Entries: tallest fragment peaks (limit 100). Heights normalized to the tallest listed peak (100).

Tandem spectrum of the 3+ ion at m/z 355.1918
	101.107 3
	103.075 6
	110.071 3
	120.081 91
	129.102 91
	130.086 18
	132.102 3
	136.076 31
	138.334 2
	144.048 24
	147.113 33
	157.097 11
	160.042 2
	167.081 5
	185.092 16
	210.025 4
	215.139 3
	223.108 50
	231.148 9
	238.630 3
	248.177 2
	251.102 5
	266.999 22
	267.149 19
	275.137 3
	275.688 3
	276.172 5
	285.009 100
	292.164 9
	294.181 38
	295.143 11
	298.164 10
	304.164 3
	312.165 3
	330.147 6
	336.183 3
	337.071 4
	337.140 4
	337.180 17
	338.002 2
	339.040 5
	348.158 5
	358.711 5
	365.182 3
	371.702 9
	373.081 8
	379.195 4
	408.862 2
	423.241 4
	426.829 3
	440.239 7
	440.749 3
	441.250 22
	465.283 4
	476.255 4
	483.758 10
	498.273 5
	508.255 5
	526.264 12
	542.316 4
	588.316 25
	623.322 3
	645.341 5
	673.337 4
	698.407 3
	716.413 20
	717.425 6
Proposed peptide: PSYKFFFK
Confidence in the match: 99%
Modifications: none
Calculated mass: 1062.5539 Da
Share of listed intensity explained: 66%
Bonds covered: 7 of 7
Protein match: Segment polarity protein dishevelled homolog DVL-3 (DVL3, Q92997)
Location: 40-47
Neutral mass: 1062.554 Da
Annotation: 101.107 K immonium | 120.081 F immonium | 129.102 y1-H2O | 130.086 y1-NH3 | 136.076 Y immonium | 147.113 y1 | 157.097 a2 | 167.081 b2-H2O | 185.092 b2 | 223.108 internal-SY-CO | 238.630 b4++ | 251.102 internal-SY | 267.149 internal-FF-CO | 276.172 y2-H2O | 292.164 internal-YK | 294.181 y2 | 295.143 internal-FF | 312.165 b5++ | 330.147 b3-H2O | 348.158 b3 | 358.711 y5++ | 379.195 internal-SYK | 423.241 y3-H2O | 440.239 y6++ | 441.250 y3 | 476.255 b4 | 483.758 y7++ | 526.264 internal-SYKF | 588.316 y4 | 623.322 b5 | 716.413 y5

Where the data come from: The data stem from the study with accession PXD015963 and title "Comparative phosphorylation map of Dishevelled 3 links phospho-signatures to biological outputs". The biological material was derived from Homo sapiens. FLAG-DVL3 immunoprecipitation, SDS-PAGE band excision, trypsin then chymotrypsin in-gel digestion; 1/10 analysed directly, 9/10 TiO2 phosphopeptide enriched; nanoLC C18 65 min gradient, Orbitrap Elite top10 DDA with HCD. Recorded for this sample: strain: HEK293T; material: cells, anti-FLAG immunoprecipitate (DVL3 gel band); genotype: FLAG-DVL3 overexpression; treatment: RIPK4 co-expression; extract: unenriched digest. enzyme=trypsin. Instrument: LTQ Orbitrap Elite (fragmentation by HCD).